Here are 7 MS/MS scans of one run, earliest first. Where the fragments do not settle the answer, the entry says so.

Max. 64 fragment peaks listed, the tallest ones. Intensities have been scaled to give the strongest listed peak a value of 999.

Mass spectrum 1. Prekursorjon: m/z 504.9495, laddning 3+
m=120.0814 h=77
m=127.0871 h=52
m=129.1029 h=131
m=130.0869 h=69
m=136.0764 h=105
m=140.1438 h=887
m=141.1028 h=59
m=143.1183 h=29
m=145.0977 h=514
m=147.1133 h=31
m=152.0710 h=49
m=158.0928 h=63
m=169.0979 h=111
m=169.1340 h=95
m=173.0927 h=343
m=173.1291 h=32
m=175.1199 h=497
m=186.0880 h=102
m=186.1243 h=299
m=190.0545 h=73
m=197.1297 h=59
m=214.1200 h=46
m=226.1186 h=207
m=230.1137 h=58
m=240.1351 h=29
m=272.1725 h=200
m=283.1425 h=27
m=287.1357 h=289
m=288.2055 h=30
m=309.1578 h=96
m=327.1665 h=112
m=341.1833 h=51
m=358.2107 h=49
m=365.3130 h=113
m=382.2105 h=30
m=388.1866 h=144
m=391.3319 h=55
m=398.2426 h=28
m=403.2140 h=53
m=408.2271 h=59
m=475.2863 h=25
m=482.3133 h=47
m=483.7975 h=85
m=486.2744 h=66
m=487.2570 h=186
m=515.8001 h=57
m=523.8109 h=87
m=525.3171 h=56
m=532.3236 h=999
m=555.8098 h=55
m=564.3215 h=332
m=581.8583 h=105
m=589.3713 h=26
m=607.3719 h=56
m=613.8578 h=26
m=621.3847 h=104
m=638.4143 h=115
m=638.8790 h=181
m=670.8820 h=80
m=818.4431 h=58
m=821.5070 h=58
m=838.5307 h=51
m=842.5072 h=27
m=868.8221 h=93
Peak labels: 175.1199 -> y1 +R, 288.2055 -> y2 +L, 515.8001 -> y8++, 564.3215 -> y9++ +P, 613.8578 -> y10++ +V, 670.8820 -> y11++ +N, 173.0927 -> b2 +TA, 287.1357 -> b3 +N, 158.0928 -> y1-NH3, 638.4143 -> y5-CH4SO, 838.5307 -> y7-CH4SO, 483.7975 -> y8-CH4SO++, 532.3236 -> y9-CH4SO++, 555.8098 -> y9-NH3++, 581.8583 -> y10-CH4SO++, 638.8790 -> y11-CH4SO++, 145.0977 -> a2, 309.1578 -> int PQT-H2O, 327.1665 -> int PQT, 382.2105 -> int ANVP
First choice: TANVPQTVPM(ox)R(me)LR
Reliability: 80%
Observed mass: 1511.827 Da

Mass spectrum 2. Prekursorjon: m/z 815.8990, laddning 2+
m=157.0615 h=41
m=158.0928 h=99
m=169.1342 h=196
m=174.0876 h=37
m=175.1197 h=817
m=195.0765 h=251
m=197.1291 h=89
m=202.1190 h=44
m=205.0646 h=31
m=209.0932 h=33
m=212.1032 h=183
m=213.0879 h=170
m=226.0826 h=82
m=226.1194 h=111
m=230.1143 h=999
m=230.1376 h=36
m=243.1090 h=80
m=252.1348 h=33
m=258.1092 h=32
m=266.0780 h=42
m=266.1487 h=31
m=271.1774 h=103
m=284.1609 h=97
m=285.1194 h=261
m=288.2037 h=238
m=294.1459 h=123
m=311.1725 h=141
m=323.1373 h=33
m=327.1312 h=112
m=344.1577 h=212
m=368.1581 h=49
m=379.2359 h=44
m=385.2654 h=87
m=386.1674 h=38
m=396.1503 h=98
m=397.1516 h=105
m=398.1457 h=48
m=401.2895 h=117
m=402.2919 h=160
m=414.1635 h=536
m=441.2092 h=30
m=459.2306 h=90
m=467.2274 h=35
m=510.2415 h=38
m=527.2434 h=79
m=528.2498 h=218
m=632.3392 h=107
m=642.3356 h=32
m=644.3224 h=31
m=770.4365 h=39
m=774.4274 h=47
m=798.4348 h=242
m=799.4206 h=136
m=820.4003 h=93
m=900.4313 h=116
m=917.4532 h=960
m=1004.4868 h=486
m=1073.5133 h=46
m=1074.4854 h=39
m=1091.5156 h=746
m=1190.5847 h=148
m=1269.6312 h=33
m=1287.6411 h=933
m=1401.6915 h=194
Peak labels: 175.1197 -> y1 +R, 288.2037 -> y2 +L, 632.3392 -> y5 +SQE, 820.4003 -> y7 +GM, 917.4532 -> y8 +P, 459.2306 -> y8++, 1004.4868 -> y9 +S, 1091.5156 -> y10 +S, 1190.5847 -> y11 +V, 1287.6411 -> y12 +P, 644.3224 -> y12++, 1401.6915 -> y13 +N, 230.1143 -> b2 +TQ, 344.1577 -> b3 +N, 441.2092 -> b4 +P, 158.0928 -> y1-NH3, 271.1774 -> y2-NH3, 900.4313 -> y8-NH3, 1073.5133 -> y10-H2O, 1074.4854 -> y10-NH3, 1269.6312 -> y12-H2O, 212.1032 -> b2-H2O, 213.0879 -> b2-NH3, 327.1312 -> b3-NH3, 202.1190 -> a2, 169.1342 -> int PV-CO, 197.1291 -> int PV, 243.1090 -> int QN, 258.1092 -> int QE, 266.1487 -> int PVS-H2O, 284.1609 -> int PVS, 311.1725 -> int NPV
First choice: TQNPVSSPGMSQELR
Reliability: 99%
Modified residues: none
Calculated monoisotopic mass: 1629.7781 Da
Precursor mass error: +3.3 ppm
Bond coverage: 10 of 14
Observed mass: 1629.783 Da
Order taken from the database: T1-Q2, G9-M10, S11-E13

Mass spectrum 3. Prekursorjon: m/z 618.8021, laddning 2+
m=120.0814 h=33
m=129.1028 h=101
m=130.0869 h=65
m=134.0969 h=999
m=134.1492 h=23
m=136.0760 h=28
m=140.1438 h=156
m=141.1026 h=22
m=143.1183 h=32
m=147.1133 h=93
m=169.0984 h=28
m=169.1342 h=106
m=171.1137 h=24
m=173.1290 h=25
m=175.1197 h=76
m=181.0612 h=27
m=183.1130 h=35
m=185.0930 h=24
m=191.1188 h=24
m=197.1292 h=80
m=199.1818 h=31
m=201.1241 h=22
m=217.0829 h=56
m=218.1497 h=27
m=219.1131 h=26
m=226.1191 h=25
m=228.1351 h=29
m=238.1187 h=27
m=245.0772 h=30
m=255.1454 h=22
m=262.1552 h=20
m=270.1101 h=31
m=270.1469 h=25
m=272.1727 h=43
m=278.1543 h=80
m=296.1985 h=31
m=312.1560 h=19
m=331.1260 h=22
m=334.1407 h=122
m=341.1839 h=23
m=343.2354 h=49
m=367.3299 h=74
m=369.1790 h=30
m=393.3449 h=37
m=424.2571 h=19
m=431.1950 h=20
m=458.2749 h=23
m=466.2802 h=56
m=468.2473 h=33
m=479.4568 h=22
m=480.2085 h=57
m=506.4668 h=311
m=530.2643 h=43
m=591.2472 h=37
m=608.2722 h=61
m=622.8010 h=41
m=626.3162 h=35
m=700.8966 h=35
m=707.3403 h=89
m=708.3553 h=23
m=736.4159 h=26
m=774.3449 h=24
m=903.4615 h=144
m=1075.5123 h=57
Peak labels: no assignments
First choice: not identified
Observed mass: 1235.590 Da

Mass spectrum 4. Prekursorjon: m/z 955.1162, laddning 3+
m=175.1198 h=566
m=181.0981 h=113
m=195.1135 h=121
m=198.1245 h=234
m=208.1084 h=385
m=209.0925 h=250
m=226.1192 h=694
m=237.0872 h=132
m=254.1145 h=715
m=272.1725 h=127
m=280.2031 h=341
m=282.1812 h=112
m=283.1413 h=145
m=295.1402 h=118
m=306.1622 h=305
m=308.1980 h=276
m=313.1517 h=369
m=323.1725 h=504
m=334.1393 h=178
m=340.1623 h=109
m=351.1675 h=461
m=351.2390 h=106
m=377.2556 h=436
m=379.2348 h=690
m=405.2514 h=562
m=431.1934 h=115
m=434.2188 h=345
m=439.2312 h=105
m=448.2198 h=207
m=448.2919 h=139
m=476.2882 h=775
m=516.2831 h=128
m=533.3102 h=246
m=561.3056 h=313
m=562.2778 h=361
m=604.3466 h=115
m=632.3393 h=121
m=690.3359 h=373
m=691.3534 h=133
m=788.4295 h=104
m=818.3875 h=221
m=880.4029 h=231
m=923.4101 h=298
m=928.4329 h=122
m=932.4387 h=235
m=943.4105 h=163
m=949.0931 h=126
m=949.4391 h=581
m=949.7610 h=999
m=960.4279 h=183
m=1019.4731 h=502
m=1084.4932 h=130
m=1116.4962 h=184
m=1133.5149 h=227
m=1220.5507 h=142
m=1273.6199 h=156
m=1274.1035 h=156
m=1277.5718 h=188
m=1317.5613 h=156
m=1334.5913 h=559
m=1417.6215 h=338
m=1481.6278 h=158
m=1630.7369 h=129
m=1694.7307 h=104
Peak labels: 175.1198 -> y1 +R, 306.1622 -> y2 +M, 434.2188 -> y3 +Q, 562.2778 -> y4 +Q, 690.3359 -> y5 +Q, 818.3875 -> y6 +Q, 932.4387 -> y7 +N, 1019.4731 -> y8 +S, 1133.5149 -> y9 +N, 1220.5507 -> y10 +S, 1277.5718 -> y11 +G, 1334.5913 -> y12 +G, 1481.6278 -> y13 +M(ox), 1694.7307 -> y16 +GGV, 960.4279 -> y18++ +PQ, 1116.4962 -> y21++ +PQS, 254.1145 -> b2 +(fo)-QP, 351.1675 -> b3 +P, 448.2198 -> b4 +P, 561.3056 -> b5 +L, 632.3393 -> b6 +A, 1317.5613 -> y12-NH3, 1417.6215 -> y13-CH4SO, 1630.7369 -> y16-CH4SO, 928.4329 -> y18-CH4SO++, 237.0872 -> b2-NH3, 334.1393 -> b3-NH3, 431.1934 -> b4-NH3, 226.1192 -> a2, 323.1725 -> a3, 533.3102 -> a5, 604.3466 -> a6, 949.4391 -> prec-NH3+++, 195.1135 -> int PP, 282.1812 -> int PLA, 283.1413 -> int PQG, 295.1402 -> int PQS-H2O, 308.1980 -> int PPL, 313.1517 -> int PQS, 340.1623 -> int PQGG, 379.2348 -> int PPLA, 405.2514 -> int PPPL, 439.2312 -> int PQGGV, 476.2882 -> int PPPLA
First choice: (fo)-QPPPLAPQSPQGGVM(ox)GGSNSNQQQQMR
Reliability: 85%
Modified residues: formylation on the N-terminus and oxidation on M15
Calculated monoisotopic mass: 2862.3137 Da
Precursor mass error: +4.6 ppm
Bond coverage: 20 of 26
Observed mass: 2862.327 Da
Order taken from the database: Q1-P2, P7-S9, P10-Q11, G12-V14

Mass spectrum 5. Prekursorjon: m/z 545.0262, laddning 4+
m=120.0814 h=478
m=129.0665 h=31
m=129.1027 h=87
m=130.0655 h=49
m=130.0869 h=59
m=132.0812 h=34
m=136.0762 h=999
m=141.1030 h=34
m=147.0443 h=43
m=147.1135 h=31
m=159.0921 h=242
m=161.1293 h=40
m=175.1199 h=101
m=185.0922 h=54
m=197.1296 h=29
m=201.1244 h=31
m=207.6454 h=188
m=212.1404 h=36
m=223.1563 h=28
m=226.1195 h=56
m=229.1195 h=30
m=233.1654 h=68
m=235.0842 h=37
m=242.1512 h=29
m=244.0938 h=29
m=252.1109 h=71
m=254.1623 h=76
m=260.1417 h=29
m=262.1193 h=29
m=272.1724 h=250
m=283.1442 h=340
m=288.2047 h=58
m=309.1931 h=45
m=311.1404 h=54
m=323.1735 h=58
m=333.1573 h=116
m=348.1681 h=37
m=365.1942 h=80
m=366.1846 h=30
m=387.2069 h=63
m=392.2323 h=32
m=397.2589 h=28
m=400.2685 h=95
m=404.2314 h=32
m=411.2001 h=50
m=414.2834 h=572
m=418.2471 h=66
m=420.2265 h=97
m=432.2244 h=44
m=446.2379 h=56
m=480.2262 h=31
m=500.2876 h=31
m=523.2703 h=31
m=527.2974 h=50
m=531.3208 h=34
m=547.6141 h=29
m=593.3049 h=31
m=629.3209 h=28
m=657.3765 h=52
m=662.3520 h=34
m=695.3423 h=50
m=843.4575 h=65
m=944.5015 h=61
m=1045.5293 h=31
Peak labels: 147.1135 -> y1 +K, 414.2834 -> y3 +PR(me), 207.6454 -> y3++, 657.3765 -> y5 +QD, 843.4575 -> y6 +W, 944.5015 -> y7 +T, 1045.5293 -> y8 +T, 523.2703 -> y8++, 695.3423 -> y11++ +DQT, 311.1404 -> b2 +YF, 129.1027 -> y1-H2O, 130.0869 -> y1-NH3, 397.2589 -> y3-NH3, 629.3209 -> y10-NH3++, 283.1442 -> a2, 201.1244 -> int ID-CO, 229.1195 -> int ID, 244.0938 -> int DQ, 252.1109 -> int NH, 365.1942 -> int LNH, 120.0814 -> immonium F, 136.0762 -> immonium Y, 159.0921 -> immonium W
First choice: YFLNHIDQTTTWQDPR(me)K
Reliability: 85%
Modified residues: methylation on R16
Calculated monoisotopic mass: 2176.0702 Da
Precursor mass error: +2.5 ppm
Bond coverage: 8 of 16
Observed mass: 2176.076 Da
Order taken from the database: Y1-F2, L3-I6, D7-T9, Q13-D14, P15-R16

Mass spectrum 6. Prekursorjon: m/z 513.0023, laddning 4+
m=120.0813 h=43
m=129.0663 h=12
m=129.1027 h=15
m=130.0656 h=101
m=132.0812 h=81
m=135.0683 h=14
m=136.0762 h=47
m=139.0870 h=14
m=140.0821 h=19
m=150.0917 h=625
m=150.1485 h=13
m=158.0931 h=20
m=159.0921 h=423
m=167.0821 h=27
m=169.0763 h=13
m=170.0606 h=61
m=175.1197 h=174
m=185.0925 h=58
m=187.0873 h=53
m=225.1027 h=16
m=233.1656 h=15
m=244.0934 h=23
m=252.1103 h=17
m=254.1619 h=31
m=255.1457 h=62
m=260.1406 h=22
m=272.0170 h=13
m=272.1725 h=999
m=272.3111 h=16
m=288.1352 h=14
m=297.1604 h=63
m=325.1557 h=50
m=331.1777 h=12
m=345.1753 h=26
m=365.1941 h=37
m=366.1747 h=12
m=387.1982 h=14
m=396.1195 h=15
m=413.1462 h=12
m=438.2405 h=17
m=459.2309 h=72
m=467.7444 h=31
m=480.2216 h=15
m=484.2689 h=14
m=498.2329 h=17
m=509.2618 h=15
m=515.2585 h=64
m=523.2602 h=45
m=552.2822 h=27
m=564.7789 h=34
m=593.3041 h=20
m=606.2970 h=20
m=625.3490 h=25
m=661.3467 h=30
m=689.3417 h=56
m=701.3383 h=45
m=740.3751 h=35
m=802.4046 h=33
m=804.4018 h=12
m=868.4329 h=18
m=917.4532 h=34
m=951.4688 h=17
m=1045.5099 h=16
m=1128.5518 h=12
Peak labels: no assignments
First choice: unidentified
Observed mass: 2047.980 Da

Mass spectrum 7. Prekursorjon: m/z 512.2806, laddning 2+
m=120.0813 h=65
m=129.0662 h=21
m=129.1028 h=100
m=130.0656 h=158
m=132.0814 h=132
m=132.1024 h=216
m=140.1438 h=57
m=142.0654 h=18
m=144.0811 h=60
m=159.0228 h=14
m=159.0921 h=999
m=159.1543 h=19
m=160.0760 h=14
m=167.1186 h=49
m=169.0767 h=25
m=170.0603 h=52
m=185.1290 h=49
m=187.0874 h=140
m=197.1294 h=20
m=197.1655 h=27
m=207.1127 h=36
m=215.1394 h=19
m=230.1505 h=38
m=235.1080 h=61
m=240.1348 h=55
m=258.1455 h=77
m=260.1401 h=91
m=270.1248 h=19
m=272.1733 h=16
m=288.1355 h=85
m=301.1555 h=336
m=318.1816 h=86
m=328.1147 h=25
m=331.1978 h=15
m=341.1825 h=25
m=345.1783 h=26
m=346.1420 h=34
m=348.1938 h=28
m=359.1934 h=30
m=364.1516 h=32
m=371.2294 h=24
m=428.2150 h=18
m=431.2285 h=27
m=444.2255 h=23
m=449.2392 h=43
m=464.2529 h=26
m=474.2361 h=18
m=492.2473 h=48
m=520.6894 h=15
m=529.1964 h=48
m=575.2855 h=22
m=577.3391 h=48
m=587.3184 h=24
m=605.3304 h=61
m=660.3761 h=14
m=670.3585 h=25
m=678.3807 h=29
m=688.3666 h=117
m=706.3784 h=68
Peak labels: 132.1024 -> y1 +L, 318.1816 -> y2 +W, 258.1455 -> b2 +KE, 345.1783 -> b3 +S, 492.2473 -> b4 +F, 605.3304 -> b5 +L, 706.3784 -> b6 +T, 240.1348 -> b2-H2O, 474.2361 -> b4-H2O, 587.3184 -> b5-H2O, 688.3666 -> b6-H2O, 230.1505 -> a2, 464.2529 -> a4, 577.3391 -> a5, 678.3807 -> a6, 197.1294 -> int LT-H2O, 207.1127 -> int SF-CO, 215.1394 -> int LT, 235.1080 -> int SF, 260.1401 -> int TW-CO, 270.1248 -> int TW-H2O, 288.1355 -> int TW, 346.1420 -> int ESF-H2O, 348.1938 -> int SFL, 364.1516 -> int ESF, 449.2392 -> int SFLT, 120.0813 -> immonium F, 159.0921 -> immonium W
First choice: KESFLTWL
Reliability: 99%
Modified residues: none
Calculated monoisotopic mass: 1022.5437 Da
Precursor mass error: +2.9 ppm
Bond coverage: 6 of 7
Observed mass: 1022.547 Da
Order taken from the database: K1-E2

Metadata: The sample material stems from Homo sapiens. Enzyme: trypsin. Mass spectrometer LTQ Orbitrap Elite, fragmentation HCD.